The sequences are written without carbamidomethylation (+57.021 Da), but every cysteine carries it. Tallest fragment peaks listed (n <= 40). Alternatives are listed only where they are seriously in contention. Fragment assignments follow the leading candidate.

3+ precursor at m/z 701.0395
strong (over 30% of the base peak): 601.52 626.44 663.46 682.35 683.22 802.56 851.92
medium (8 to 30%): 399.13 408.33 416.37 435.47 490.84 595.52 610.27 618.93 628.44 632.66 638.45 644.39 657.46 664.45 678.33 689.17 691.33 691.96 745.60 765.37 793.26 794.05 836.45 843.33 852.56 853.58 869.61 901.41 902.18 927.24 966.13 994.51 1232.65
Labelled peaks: [(408.33, "y3 +NIR[Label:13C(6)]"), (657.46, "y5 +K[Label:13C(6)]D"), (869.61, "y7 +PD"), (435.47, "y7++"), (626.44, "y11++"), (745.60, "y13++ +TH"), (802.56, "y14++ +N"), (851.92, "y15++ +V"), (901.41, "y16++ +V"), (601.52, "y16+++"), (966.13, "y17++ +E"), (644.39, "y17+++"), (994.51, "y18++ +G"), (663.46, "y18+++"), (399.13, "b4"), (1232.65, "b12")]
Best match: LGEVVNTHGPVEPDK[Label:13C(6)]DNIR[Label:13C(6)]
Match confidence: 99%
Formula: C77[13C]12H145N27O31; Precursor mass error: -1.7 ppm; Explained intensity: 53%; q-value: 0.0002; Protein match: Glycylpeptide N-tetradecanoyltransferase 1 (Nmt1, O70310); Protein positions: 128-146; Organism: Mus musculus; Measured neutral mass: 2100.097 Da; Residues whose order the peaks leave open: T7-H8, G9-E12, P13-D14, K15-D16, N17-R19

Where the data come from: The sample was prepared from Mus musculus. Recorded for this sample: strain: TtT/GF; material: cultured cells; silac mix: vehicle (light) and SB431542 TGFβ receptor I inhibitor (heavy); fraction: fraction 5. Cleaved with trypsin. Mass spectrometer used: LTQ Orbitrap. The fragment scans are low resolution (about ±0.5 m/z).